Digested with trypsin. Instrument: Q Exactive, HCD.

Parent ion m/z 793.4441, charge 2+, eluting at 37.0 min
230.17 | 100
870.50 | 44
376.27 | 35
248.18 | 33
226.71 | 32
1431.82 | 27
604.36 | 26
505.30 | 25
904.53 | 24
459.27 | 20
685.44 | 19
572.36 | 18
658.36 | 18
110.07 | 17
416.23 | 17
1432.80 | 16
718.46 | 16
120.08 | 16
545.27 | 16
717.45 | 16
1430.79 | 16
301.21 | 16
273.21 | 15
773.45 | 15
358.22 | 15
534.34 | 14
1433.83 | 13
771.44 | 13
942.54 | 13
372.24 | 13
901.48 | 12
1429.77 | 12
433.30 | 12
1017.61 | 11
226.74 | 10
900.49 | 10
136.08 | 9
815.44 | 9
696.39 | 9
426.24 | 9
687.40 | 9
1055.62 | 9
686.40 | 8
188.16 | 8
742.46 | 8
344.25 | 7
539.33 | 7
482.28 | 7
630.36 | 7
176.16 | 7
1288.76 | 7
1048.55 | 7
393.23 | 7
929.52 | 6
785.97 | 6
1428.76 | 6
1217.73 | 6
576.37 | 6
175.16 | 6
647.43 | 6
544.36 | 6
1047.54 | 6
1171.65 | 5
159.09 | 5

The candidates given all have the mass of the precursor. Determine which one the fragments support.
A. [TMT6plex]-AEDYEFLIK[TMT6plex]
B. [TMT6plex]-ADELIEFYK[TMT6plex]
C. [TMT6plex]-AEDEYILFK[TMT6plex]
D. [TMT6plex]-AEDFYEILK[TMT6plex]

It is B, [TMT6plex]-ADELIEFYK[TMT6plex]. b and y ions matched: 3 for A, 11 for B, 3 for C and 3 for D.

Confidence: almost certain, 99%
Labelled peaks:
imm. F 120.08
imm. Y 136.08
tag ion 230.17
a1+ 273.21
b1+ 301.21
y1+ 376.27
b2+ 416.23
y2+ 539.33
b3+ 545.27
a4+ 630.36
b4+ 658.36
y3+ 686.40
b5+ 771.44
y4+ 815.44
b6+ 900.49
b7+ 1047.54
b7+ iso1 1048.55